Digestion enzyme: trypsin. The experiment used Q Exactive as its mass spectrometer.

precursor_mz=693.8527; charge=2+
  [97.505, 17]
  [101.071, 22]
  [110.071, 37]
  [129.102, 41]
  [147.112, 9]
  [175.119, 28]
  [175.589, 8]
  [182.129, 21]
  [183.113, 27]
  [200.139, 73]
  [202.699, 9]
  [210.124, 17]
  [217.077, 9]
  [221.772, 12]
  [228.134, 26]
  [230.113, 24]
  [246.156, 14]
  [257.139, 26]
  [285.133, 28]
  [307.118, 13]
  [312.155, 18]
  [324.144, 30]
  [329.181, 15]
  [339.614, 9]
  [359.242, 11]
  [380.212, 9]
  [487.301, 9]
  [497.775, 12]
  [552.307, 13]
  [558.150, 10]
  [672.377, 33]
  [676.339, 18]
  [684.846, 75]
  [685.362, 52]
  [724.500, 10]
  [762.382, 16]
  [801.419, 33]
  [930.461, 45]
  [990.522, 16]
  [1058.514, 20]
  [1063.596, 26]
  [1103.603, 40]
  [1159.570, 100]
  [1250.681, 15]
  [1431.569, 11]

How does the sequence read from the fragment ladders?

The precursor is at m/z 693.8527, its charge is 2+, and its neutral mass is 1385.691 Da.

Beginning at water plus a proton (19.018), read the y ions from the C-terminus:
y1 175.119: +156.101 = R
y2 246.156: +71.037 = A
y3 359.242: +113.086 = L/I
y4 487.301: +128.059 = Q
y6 672.377: +185.076 = a gap that fits A + N, or G + Q (order open)
y7 801.419: +129.042 = E
y8 930.461: +129.042 = E
y9 1058.514: +128.053 = Q
y10 1159.570: +101.056 = T
Last y ion to whole peptide (MH+): 227.13 = a gap that fits A + R, or L/I + N, or Q + V (order open)

b ladder as read from the N-terminus, with a proton (1.007) as the base:
b2 228.134: +227.127 = a gap that fits A + R, or L/I + N, or Q + V (order open)
b3 329.181: +101.047 = T

Sequence with mass gaps: <227.127>TQEE<185.076>QLAR. L = Leu or Ile.

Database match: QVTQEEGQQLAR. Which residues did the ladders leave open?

227.127 = QV (calculated 227.127)
185.076 = GQ (calculated 185.080)
The whole peptide comes to 1385.690 Da, against 1385.691 measured.

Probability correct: 0.99
Fragment matches: 175.119 y(1); 246.156 y(2); 359.242 y(3); 487.301 y(4); 672.377 y(6); 801.419 y(7); 930.461 y(8); 1058.514 y(9); 1159.570 y(10); 228.134 b(2); 329.181 b(3); 210.124 b(2)-H2O; 312.155 b(3)-NH3; 101.071 a(1); 200.139 a(2); 684.846 precursor-H2O++; 230.113 TQ internal